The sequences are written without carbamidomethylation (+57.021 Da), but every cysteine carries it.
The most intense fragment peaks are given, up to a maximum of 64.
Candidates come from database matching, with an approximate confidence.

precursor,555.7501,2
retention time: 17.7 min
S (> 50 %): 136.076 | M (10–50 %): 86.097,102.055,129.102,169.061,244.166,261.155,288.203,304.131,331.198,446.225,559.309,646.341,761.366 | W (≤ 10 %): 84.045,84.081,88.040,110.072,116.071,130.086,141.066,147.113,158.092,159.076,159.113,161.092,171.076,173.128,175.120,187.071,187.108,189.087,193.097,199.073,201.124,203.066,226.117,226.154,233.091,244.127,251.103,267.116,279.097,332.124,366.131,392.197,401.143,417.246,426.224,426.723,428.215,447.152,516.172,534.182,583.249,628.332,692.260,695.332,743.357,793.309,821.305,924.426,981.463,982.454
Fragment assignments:
mz,ion
147.11,y_1+ +K
244.17,y_2+ +P
331.20,y_3+ +S
446.23,y_4+ +D
559.31,y_5+ +I
646.34,y_6+ +S
761.37,y_7+ +D
924.43,y_8+ +Y
187.07,b_2+ +EG
129.10,y_1-H2O+
130.09,y_1-NH3+
226.15,y_2-H2O+
428.22,y_4-H2O+
628.33,y_6-H2O+
743.36,y_7-H2O+
169.06,b_2-H2O+
332.12,b_3-H2O+
447.15,b_4-H2O+
534.18,b_5-H2O+
102.06,a_1+
159.08,a_2+
173.13,internal-SI-CO
201.12,internal-SI
203.07,internal-DS
251.10,internal-YD-CO
279.10,internal-YD
366.13,internal-YDS
84.05,imm. E-H2O
84.08,imm. K-NH3
86.10,imm. L/I
88.04,imm. D
136.08,imm. Y
Proposed peptides:
- EGYDSIDSPK [almost certain]
Formula: C47H71N11O20
Theoretical neutral mass: 1109.4877 Da
Mass error: -1.8 ppm
Bond coverage: 8 of 9
Source protein: 26S proteasome non-ATPase regulatory subunit 11 (PSMD11, O00231)
Position in protein: 237-246
Protein's organism: Homo sapiens
Observed mass: 1109.486 Da

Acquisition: Sampled organism(s): Homo sapiens. These are HCD spectra.